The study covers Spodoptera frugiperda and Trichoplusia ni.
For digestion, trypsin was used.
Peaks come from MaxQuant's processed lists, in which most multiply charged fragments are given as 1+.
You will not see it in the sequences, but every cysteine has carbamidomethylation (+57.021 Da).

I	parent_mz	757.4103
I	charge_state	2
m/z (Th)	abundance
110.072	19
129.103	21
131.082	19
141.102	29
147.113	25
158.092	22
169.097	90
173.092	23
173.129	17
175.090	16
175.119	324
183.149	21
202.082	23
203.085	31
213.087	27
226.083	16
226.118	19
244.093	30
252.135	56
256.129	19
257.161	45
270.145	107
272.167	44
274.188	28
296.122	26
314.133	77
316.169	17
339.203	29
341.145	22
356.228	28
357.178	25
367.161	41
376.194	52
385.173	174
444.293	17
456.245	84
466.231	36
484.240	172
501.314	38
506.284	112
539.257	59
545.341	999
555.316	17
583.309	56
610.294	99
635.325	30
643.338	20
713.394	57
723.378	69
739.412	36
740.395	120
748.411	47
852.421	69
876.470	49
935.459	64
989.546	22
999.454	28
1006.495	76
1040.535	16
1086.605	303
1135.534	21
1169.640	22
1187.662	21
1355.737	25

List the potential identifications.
{"SAPATPLQLEPHPR": "99%"}

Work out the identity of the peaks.
- y1, 175.119
- y4, 506.284
- y5, 635.325
- y6, 748.411
- y7, 876.470
- y8, 989.546
- y9, 1086.605
- y10, 1187.662
- y12, 1355.737
- b3, 256.129
- y1-NH3, 158.092
- y10-H2O, 1169.640
- a2, 131.082
- internal PAT-H2O, 252.135
- internal PAT, 270.145
- internal PLQ, 339.203
- Imm-H, 110.072

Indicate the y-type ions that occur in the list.
y1, y4, y5, y6, y7, y8, y9, y10 and y12.

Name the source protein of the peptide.
Uncharacterized protein LOC118274238 isoform X1 (LOC118274238, A0A9R0DBV8, Spodoptera frugiperda), residues 187 to 200; the same sequence is also encoded elsewhere (other genes: 1).